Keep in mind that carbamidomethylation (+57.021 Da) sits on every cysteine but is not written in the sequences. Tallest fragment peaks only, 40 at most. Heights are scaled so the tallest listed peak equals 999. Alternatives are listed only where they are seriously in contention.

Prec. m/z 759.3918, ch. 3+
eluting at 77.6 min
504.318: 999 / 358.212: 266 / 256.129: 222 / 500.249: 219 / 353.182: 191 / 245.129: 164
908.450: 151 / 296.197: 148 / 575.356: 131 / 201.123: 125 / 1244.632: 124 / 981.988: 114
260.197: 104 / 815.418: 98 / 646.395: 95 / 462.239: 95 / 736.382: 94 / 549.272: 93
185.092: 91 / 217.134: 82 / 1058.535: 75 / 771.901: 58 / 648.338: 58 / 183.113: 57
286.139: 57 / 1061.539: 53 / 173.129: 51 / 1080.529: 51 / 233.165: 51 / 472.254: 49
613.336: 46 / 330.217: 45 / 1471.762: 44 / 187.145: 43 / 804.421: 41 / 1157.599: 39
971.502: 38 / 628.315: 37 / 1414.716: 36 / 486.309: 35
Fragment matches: y4 at 462.239, y5 +S at 549.272, y6 +V at 648.338, y9 +SHV at 971.502, y10 +S at 1058.535, y11 +V at 1157.599, y12 +S at 1244.632, y15 +GGI at 1471.762, y15++ at 736.382, y16++ +A at 771.901, y17++ +S at 815.418, y19++ +GE at 908.450, y20++ +F at 981.988, b2 +VT at 201.123, y22-NH3++ at 1080.529, b2-H2O at 183.113, b3-H2O at 296.197, a2 at 173.129
First choice: VTIFGESAGGISVSSHVVSPMSK
Posterior probability: 99%
Calculated mass: 2275.1518 Da
Matched intensity: 33%
Backbone bonds with an ion: 13 of 22
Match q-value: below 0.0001
Protein's organism: Mus musculus
Order taken from the database: V1-T2, G5-E6, G9-I11, S15-V17, P20-K23

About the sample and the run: Sample species: Mus musculus. Recorded for this sample: strain: C57BL/6; material: jejunum enterocytes. Cleaved with trypsin. Dissociation method: HCD.